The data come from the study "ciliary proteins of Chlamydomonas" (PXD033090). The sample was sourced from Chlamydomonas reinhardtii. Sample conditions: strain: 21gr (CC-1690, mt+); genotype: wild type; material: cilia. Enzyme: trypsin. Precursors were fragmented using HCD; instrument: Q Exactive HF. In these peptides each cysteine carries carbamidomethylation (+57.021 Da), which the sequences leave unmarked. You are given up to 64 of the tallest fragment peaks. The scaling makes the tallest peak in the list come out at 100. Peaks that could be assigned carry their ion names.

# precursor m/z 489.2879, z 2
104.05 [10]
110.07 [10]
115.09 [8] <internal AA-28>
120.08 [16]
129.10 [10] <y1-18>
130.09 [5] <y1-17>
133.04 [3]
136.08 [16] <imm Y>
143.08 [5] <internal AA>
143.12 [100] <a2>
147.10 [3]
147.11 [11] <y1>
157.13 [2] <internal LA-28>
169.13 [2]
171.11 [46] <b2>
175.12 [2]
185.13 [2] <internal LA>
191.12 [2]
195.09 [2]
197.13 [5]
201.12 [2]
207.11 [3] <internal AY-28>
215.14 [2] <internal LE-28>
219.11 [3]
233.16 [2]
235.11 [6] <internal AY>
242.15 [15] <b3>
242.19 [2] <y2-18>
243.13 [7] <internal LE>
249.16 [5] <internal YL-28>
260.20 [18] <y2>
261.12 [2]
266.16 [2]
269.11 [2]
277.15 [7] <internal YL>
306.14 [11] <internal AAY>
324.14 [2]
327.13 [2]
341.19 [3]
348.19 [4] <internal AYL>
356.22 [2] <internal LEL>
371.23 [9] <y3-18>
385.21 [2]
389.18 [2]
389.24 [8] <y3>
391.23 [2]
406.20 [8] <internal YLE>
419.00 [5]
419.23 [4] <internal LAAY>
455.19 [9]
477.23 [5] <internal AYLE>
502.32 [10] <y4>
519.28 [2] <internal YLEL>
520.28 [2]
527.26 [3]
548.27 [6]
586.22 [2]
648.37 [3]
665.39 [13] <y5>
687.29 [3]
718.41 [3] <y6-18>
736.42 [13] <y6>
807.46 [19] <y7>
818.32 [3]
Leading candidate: GLAAYLELK (very high, 99%)
Mods: none; Elemental formula: C46H76N10O13; Precursor mass error: +2.0 ppm; Cleavages seen: 7 of 8; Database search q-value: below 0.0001; Neutral mass: 976.561 Da
Further peaks fit a co-eluting peptide: MWHMPGGDLIMCGEGHK, 4+, precursor 489.72. Ions: 341.19 = y3; 455.19 = b3; 527.26 = y5; 586.22 = b4; 687.29 = y6; 818.32 = y7